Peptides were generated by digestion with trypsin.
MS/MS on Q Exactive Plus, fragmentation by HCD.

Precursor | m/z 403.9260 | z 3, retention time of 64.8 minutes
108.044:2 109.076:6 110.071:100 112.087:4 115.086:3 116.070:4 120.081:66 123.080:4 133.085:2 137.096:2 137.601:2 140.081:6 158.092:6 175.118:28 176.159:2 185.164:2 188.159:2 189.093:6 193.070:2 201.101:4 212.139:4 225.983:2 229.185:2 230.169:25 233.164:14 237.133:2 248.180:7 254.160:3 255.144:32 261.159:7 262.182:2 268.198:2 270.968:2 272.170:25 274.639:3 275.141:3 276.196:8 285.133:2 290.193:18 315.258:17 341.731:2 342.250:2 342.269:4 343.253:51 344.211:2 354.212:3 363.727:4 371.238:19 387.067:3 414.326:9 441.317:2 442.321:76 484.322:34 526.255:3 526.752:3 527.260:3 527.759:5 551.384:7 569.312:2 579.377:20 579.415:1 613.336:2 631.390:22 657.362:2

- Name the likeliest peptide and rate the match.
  {"(tmt)-IVHFIVPR": "very strong, 99%"}

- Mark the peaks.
  175.12 → y1
272.17 → y2
371.24 → y3
484.32 → y4
631.39 → y5
343.25 → b1
442.32 → b2
579.38 → b3
290.19 → b3^2+
363.73 → b4^2+
158.09 → y1-17
254.16 → y2-18
255.14 → y2-17
354.21 → y3-17
315.26 → a1
414.33 → a2
551.38 → a3
233.16 → internal FI-28
237.13 → internal VH
261.16 → internal FI
285.13 → internal HF
110.07 → H immonium
112.09 → R-17 immonium
120.08 → F immonium
230.17 → whole tag

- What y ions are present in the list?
  y1, y2, y3, y4 and y5.

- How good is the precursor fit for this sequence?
  The mass error is -2.9 ppm, as the calculated m/z is 403.9272.

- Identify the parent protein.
  Phosphatidylinositol-3,5-bisphosphate 3-phosphatase MTMR6 (Mtmr6, Q8VE11), residues 77 to 84.